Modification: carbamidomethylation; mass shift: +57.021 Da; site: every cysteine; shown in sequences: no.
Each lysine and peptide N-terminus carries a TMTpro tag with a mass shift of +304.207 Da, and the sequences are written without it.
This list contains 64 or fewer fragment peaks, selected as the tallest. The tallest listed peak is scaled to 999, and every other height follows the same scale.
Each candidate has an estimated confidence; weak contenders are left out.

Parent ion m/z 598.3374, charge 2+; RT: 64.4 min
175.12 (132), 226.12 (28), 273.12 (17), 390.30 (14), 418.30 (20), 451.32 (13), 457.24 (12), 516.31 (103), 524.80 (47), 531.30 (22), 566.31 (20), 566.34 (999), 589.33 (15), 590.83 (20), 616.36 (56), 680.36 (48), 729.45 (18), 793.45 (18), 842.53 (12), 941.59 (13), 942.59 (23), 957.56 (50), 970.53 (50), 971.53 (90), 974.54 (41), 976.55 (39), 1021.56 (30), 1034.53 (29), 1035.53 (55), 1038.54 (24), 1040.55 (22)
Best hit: LM(ox)DLLDR
Conf.: 98%
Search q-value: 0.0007
Observed mass: 1194.660 Da
Residues whose order the peaks leave open: M2-D3, L5-D6
Peaks accounted for: {"175.12": "y1", "516.31": "y4", "418.30": "b1", "680.36": "b3", "793.45": "b4", "1021.56": "b6", "273.12": "y2-17", "616.36": "b3-64", "729.45": "b4-64", "842.53": "b5-64", "957.56": "b6-64", "390.30": "a1", "566.34": "precursor-64^2+", "589.33": "precursor-18^2+"}

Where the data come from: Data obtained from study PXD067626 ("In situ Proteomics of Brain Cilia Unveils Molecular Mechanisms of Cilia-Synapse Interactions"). Taxon: Mus musculus. Recorded for this sample: extract: streptavidin-enriched biotinylated proteins; fraction: fraction 4. The peptides result from digestion with trypsin. MS/MS fragmentation: HCD.